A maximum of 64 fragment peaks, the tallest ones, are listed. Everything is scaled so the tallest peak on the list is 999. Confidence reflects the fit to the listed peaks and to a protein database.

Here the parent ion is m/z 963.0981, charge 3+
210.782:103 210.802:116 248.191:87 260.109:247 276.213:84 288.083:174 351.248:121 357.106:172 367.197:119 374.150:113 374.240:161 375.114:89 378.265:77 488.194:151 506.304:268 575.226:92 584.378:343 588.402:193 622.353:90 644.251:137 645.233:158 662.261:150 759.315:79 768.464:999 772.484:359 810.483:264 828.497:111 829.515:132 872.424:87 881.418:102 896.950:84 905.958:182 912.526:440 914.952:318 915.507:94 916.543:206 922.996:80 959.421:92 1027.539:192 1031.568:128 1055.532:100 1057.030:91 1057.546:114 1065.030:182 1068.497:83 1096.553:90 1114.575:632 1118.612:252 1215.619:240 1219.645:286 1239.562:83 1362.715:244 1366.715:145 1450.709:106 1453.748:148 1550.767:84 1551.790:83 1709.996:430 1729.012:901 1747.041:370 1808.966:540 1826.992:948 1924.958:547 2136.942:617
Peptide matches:
1) MQNNSSPSIS(ph)PNTSFTSDGSPSPLGGIK, high
2) MQNNSSPSISPNTS(ph)FTSDGSPSPLGGIK, very low
The fragments leave the site open.
PTMs: phosphorylation on S10 | Calculated mass: 2886.2743 Da | Error: -0.6 ppm | Bonds covered: 16 of 27 | Taxon: Homo sapiens | Neutral mass: 2886.272 Da | Residues the ladder does not order: M1-Q2, S8-I9, S10-N12, T13-S14, G19-S20, P21-S22, P23-L24, G25-K28
Fragment assignments for the leading candidate:
210.782 103 ?
210.802 116 ?
248.191 87 ?
260.109 247 b2
276.213 84 ?
288.083 174 ?
351.248 121 ?
357.106 172 ?
367.197 119 ?
374.150 113 b3
374.240 161 y4
375.114 89 ?
378.265 77 ?
488.194 151 b4
506.304 268 ?
575.226 92 b5
584.378 343 y6
588.402 193 ?
622.353 90 ?
644.251 137 b6-H2O
645.233 158 b6-NH3
662.261 150 b6
759.315 79 b7
768.464 999 y8
772.484 359 ?
810.483 264 ?
828.497 111 ?
829.515 132 ?
872.424 87 y18-H2O^2
881.418 102 ?
896.950 84 ?
905.958 182 ?
912.526 440 y10
914.952 318 ?
915.507 94 ?
916.543 206 ?
922.996 80 ?
959.421 92 b9
1027.539 192 y11
1031.568 128 ?
1055.532 100 ?
1057.030 91 ?
1057.546 114 ?
1065.030 182 ?
1068.497 83 ?
1096.553 90 y12-H2O
1114.575 632 y12
1118.612 252 ?
1215.619 240 y13
1219.645 286 ?
1239.562 83 b12-H3PO4
1362.715 244 y14
1366.715 145 ?
1450.709 106 ?
1453.748 148 ?
1550.767 84 y16
1551.790 83 ?
1709.996 430 ?
1729.012 901 ?
1747.041 370 ?
1808.966 540 ?
1826.992 948 ?
1924.958 547 ?
2136.942 617 ?

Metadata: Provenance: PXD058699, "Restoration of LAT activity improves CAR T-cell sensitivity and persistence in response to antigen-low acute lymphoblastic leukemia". Organism(s): Homo sapiens. Proteins were digested with trypsin. Instrument = Q Exactive HF-X. Fragment m/z values are singly charged equivalents where a charge could be assigned, and as recorded otherwise.